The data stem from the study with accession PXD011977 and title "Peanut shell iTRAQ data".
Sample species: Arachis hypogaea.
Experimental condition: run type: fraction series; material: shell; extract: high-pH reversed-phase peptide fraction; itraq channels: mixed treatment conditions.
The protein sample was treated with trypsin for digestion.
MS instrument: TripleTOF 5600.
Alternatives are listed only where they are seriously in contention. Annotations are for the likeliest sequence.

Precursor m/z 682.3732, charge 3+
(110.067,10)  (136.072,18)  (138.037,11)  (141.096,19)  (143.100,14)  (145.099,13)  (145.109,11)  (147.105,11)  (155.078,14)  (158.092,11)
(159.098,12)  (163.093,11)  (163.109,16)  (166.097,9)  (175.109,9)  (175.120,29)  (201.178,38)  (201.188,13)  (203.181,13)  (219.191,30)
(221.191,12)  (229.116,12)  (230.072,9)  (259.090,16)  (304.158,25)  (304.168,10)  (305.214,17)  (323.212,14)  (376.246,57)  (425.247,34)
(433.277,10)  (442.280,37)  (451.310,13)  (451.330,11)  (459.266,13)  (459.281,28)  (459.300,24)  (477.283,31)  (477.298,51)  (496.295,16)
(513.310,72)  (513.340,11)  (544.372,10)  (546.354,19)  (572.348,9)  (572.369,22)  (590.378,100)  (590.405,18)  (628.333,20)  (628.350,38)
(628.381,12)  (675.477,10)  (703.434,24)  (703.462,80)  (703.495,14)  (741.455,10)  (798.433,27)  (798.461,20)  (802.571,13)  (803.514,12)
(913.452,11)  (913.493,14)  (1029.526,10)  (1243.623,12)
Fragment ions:
ion	m/z
y1	175.12
y4	442.28
y5	513.31
y6	628.35
y8	798.43
y9	913.45
b1	376.25
b2	477.30
b3	590.38
b4	703.46
y1-NH3	158.09
y4-NH3	425.25
y5-NH3	496.30
b2-H2O	459.28
b3-H2O	572.37
int(ID)	229.12
Suggested sequence: [+304.2054]-ATILVTNDDGIDAPGLR (99%)
Elemental formula: C81[13C]7H149N24[15N]O30
Theoretical neutral mass: 2044.1107 Da
Mass error: -6.3 ppm
Neutral mass: 2044.098 Da
Residues the ladder does not order: V5-D8, G10-I11, P14-L16